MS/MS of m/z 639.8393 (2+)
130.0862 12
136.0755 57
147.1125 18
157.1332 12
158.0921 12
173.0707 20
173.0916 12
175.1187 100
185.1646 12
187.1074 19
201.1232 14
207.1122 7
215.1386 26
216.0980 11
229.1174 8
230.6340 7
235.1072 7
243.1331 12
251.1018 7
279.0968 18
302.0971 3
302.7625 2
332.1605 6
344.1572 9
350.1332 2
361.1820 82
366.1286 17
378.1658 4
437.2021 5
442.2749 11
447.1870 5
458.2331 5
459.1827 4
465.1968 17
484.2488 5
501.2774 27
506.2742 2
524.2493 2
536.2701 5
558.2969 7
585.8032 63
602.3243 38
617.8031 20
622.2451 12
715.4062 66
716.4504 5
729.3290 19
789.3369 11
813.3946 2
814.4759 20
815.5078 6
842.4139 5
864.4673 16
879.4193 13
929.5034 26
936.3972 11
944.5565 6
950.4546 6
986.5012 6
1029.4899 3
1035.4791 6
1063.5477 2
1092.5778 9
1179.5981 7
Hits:
1. VSYDVITPSAAR - very high, 99%
Molecular formula: C56H91N15O19; Calculated monoisotopic mass: 1277.6616 Da; Intensity explained: 49%; Observed mass: 1277.664 Da
Ion assignments: y1+ 175.1187, y5+ 501.2774, y6+ 602.3243, y7+ 715.4062, y8+ 814.4759, y9+ 929.5034, y11+ 1179.5981, b2+ 187.1074, b4+ 465.1968, y1-NH3+ 158.0921, y5-NH3+ 484.2488, b3-H2O+ 332.1605, b4-H2O+ 447.1870, a4+ 437.2021, internal-IT 215.1386, internal-SY 251.1018, internal-YD 279.0968, internal-SYD 366.1286, internal-YDV 378.1658, immonium Y 136.0755

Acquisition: Proteins were cut into peptides with trypsin. Measured on Q Exactive.